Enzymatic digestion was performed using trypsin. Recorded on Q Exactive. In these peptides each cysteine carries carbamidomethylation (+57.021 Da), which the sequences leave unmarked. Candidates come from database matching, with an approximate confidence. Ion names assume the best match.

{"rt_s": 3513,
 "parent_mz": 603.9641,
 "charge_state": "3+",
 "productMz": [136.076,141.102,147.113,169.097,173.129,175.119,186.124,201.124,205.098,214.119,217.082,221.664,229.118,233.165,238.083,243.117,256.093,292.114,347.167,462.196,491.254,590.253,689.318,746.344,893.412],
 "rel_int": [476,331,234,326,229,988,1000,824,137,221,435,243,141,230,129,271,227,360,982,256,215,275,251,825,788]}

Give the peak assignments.
186.124 is a2+ | 175.119 is y1+ | 347.167 is y3+ | 746.344 is y7+ | 893.412 is y8+ | 590.253 is y5+ | 462.196 is y4+ | 689.318 is y6+ | 214.119 is b2+ | 205.098 is internal FG

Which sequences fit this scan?
#1 NVDGTAFVIFGVQDGDR (very high)